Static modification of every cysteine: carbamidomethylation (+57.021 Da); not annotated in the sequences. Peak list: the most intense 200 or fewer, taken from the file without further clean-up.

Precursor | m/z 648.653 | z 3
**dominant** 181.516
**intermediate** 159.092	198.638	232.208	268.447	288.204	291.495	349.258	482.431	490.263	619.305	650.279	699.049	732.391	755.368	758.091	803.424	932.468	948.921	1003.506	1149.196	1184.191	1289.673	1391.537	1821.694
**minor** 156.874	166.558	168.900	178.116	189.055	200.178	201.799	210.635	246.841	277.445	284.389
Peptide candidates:
1. GAAGGAAVAEWAEALESDLR (0.90)
Modified residues: none; Calculated monoisotopic mass: 1942.9385 Da; Share of listed intensity explained: 33%; Bond coverage: 8 of 19; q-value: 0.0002; Neutral mass: 1942.937 Da
Ion assignments: immonium W (159.092); y2 (288.204); y4 (490.263); y5 (619.305); y6 (732.391); b10 (755.368); y7 (803.424); y8 (932.468); y9 (1003.506)

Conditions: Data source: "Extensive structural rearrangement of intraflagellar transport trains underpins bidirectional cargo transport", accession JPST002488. Sample source (organism): Chlamydomonas reinhardtii. Sample conditions: strain: CC-4422 (dhc1b-3, mt+); genotype: dhc1b-3 temperature-sensitive dynein-2 heavy chain mutant; material: cilia; treatment: 34 °C for 10 hours, in situ DSSO cross-linking; medium: Tris-acetate-phosphate (TAP); extract: DSSO cross-linked peptides, size exclusion chromatography fraction; fraction: SEC C4. The sample was digested using trypsin. For these measurements the instrument was Orbitrap Eclipse.